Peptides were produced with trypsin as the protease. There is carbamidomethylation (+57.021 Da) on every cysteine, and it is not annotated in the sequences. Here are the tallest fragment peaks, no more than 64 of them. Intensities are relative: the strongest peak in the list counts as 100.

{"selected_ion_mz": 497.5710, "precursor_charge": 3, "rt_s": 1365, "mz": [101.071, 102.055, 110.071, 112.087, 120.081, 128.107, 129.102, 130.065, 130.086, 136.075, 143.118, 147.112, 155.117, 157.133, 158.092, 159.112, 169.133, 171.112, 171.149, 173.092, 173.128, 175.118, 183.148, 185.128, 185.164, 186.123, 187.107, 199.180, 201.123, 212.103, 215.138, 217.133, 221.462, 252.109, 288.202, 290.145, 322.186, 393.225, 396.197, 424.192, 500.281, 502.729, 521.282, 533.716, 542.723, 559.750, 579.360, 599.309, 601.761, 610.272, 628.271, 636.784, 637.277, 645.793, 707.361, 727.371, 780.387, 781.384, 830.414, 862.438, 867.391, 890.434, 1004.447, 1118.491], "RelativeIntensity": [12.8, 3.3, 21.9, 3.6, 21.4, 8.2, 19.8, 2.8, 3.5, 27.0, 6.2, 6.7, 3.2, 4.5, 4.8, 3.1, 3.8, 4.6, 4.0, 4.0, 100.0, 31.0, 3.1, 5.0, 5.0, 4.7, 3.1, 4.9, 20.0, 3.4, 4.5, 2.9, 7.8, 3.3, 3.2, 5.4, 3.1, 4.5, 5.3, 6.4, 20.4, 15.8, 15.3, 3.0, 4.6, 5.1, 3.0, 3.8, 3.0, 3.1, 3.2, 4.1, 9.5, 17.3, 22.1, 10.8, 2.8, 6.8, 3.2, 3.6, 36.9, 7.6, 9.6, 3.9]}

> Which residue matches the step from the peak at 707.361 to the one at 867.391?
The residue mass of cysteine (C) with carbamidomethylation is 160.031, which matches the gap of 160.030.

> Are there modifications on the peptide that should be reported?
No modifications to list.

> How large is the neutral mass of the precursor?
1489.691 Da = 3 × (m/z − 1.00728).

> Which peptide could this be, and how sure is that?
TVATNHCWGAAFR (secure, 99%)

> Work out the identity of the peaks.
[(175.12, "y1"), (322.19, "y2"), (393.23, "y3"), (521.28, "y5"), (707.36, "y6"), (867.39, "y7"), (1004.45, "y8"), (502.73, "y8^2"), (1118.49, "y9"), (559.75, "y9^2"), (610.27, "y10^2"), (645.79, "y11^2"), (201.12, "b2"), (158.09, "y1-NH3"), (601.76, "y10-NH3^2"), (636.78, "y11-H2O^2"), (637.28, "y11-NH3^2"), (173.13, "a2"), (143.12, "internal-VA-CO"), (171.11, "internal-VA"), (173.09, "internal-AT"), (252.11, "internal-NH"), (424.19, "internal-ATNH"), (110.07, "immonium H"), (112.09, "immonium R-NH3"), (120.08, "immonium F")]

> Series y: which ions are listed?
y1, y2, y3, y5, y6, y7, y8, y9, y10 and y11.

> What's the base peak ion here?
The ion observed at m/z 173.128 is a2. It represents the first 2 residues (TV), charge 1+, minus CO.

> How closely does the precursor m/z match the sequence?
Since the calculated m/z is 497.5701, the error works out to +1.8 ppm.

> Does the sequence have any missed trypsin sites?
Missed cleavages: none.